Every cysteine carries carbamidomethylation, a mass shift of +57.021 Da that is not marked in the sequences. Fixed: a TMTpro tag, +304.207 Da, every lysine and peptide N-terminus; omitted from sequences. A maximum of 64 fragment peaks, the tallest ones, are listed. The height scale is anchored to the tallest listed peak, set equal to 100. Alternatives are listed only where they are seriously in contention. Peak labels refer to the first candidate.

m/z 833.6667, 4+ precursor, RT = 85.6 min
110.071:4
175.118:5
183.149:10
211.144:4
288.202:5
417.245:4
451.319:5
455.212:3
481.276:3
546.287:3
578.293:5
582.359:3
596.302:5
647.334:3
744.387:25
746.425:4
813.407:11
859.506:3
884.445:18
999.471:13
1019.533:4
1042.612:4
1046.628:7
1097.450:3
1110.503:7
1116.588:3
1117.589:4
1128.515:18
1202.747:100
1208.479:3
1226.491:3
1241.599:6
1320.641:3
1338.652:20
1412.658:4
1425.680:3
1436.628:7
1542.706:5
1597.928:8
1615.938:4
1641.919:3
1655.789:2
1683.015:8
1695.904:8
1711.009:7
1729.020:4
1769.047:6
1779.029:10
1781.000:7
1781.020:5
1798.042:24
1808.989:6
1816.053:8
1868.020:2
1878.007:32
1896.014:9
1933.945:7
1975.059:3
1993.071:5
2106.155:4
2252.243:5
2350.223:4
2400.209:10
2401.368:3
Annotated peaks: 175.118 [y1], 183.149 [internal PI-CO], 211.144 [internal PI], 288.202 [y2], 417.245 [y3], 455.212 [internal PIED], 546.287 [y4], 596.302 [internal PPSNLS], 647.334 [y5], 744.387 [y6], 813.407 [y7-H3PO4], 884.445 [y8-H3PO4], 999.471 [y9-H3PO4], 1097.450 [y9], 1128.515 [y10-H3PO4], 1202.747 [b5-H3PO4], 1208.479 [y10-H2O], 1226.491 [y10], 1241.599 [y11-H3PO4], 1338.652 [y12-H3PO4], 1425.680 [y13-H3PO4], 1436.628 [y12], 1597.928 [b9-H3PO4], 1695.904 [b9], 1711.009 [b10-H3PO4], 1781.000 [a10], 1798.042 [b11-H3PO4], 1808.989 [b10], 1868.020 [a11], 1878.007 [b11-H2O], 1896.014 [b11], 1933.945 [y18-H3PO4], 1975.059 [b12-H2O], 1993.071 [b12], 2106.155 [b13], 2252.243 [b15-H3PO4], 2350.223 [b15]
Best match: ERPKT(ph)PPSNLSPIEDAS(ph)PTEELR [highly likely]
Modifications: phosphorylation on T5 and phosphorylation on S17
Cleavages seen: 13 of 22
Taxon: Rattus norvegicus
Measured neutral mass: 3330.638 Da

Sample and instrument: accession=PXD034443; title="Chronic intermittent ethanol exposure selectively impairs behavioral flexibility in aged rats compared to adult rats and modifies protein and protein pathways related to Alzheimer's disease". The sample was obtained from Rattus norvegicus. Sample conditions: material: hippocampus; time: aged (70 weeks old at start); extract: phosphopeptide enrichment; tmt mix: ethanol gavage and water gavage rats; fraction: 4. The peptides come from proteins digested with trypsin. Instrument | Q Exactive HF.